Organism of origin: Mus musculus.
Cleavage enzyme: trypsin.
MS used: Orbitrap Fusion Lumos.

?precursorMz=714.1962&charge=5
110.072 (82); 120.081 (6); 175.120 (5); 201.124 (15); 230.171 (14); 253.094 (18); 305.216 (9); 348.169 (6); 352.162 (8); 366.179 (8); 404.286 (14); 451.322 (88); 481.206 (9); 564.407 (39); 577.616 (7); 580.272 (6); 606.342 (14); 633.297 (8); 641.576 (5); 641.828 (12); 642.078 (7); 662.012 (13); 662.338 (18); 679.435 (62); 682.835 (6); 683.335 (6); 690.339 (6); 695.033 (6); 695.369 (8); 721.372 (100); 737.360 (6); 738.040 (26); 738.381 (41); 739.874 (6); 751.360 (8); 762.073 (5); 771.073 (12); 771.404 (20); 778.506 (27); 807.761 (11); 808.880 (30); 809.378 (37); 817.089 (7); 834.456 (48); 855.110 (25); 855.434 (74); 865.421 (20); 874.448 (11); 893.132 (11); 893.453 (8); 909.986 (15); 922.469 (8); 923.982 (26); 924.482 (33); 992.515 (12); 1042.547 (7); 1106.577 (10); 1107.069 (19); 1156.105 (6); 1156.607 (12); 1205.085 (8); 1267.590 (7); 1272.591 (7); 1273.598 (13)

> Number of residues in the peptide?
A total of 28 residues.

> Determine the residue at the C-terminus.
That is lysine (K).

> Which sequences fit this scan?
[TMTpro]-VSDDILGSSDRPGSGVHVEVHDLLVDIK[TMTpro] (high, 99%)

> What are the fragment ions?
b4 at 721.37, y1 at 451.32, immonium H at 110.07, y3 at 679.44, b5 at 834.46, b19+++ iso1 at 738.38, y2 at 564.41, b16++ iso1 at 924.48, y4 at 778.51, b16++ at 923.98, b19+++ at 738.04, b22+++ at 855.11, b20+++ iso1 at 771.40, b19++ iso1 at 1107.07, internal-HD at 253.09, b1 at 404.29, b3 at 606.34, b17+++ at 662.01, b20++ iso1 at 1156.61, b17++ at 992.52, b20+++ at 771.07, b15++ at 874.45, b19++ at 1106.58, internal-EVHD at 481.21, intact tag at 305.22, internal-VHD at 352.16, internal-HVE at 366.18, b18+++ iso1 at 695.37, b20++ at 1156.11, internal-HVE-H2O at 348.17, b18+++ at 695.03

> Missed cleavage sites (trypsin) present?
It has none.

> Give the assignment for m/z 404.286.
m/z: 404.286 | Ion: b1 | Description: the first residue (V), charge 1+

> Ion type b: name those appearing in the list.
b1, b3, b4, b5, b15, b16, b17, b18, b19, b20 and b22.

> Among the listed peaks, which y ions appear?
y1, y2, y3 and y4.